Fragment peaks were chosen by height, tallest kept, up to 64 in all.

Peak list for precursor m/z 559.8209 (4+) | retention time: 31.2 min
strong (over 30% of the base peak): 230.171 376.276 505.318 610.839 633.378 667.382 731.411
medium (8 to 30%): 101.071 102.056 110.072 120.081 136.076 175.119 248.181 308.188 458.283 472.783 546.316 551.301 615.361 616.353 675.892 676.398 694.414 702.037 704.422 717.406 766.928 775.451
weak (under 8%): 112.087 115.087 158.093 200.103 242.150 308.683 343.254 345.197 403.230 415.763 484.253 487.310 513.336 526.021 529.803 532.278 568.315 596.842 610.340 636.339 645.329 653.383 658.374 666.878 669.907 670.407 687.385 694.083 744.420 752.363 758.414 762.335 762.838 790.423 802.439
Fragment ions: imm. Q at 101.071 | imm. E at 102.056 | imm. F at 120.081 | int. QA at 200.103 | tag ion at 230.171 | int. LQ at 242.150 | y3-H2O++ at 308.188 | y3-NH3++ at 308.683 | y1+ at 376.276 | b3++ at 415.763 | b4++ at 472.783 | y2-H2O+ at 487.310 | y2+ at 505.318 | b5++ at 546.316 | b6++ at 610.839 | y3-H2O+ at 615.361 | y3-NH3+ at 616.353 | y3+ at 633.378 | b7-H2O++ at 658.374 | b7++ at 667.382 | y4-NH3+ at 687.385 | y4+ at 704.422 | b8++ at 731.411 | b9++ at 766.928 | y5+ at 775.451 | b10++ at 802.439
Best hit: [+229.1629]-NK[+229.1629]ENFELQAAQEK[+229.1629] (almost certain)
Calculated mass: 2235.2468 Da
Mass error: +3.4 ppm
Cleavages seen: 10 of 12
Taxon: Rattus norvegicus
Precursor neutral mass: 2235.254 Da
Order not shown by the fragments: N1-E3

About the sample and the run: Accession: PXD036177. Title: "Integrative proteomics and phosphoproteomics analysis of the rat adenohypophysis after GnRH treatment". The sample originates from Rattus norvegicus. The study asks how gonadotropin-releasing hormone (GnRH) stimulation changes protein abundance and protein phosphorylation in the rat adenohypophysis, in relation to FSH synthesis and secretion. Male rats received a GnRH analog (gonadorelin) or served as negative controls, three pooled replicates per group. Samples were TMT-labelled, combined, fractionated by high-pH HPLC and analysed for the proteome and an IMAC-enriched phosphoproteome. Experimental condition: material: adenohypophysis; multiplexed conditions: negative control and GnRH (gonadorelin) treated. Proteins were subjected to digestion with trypsin. The spectra come from Q Exactive HF, and fragmentation was by HCD.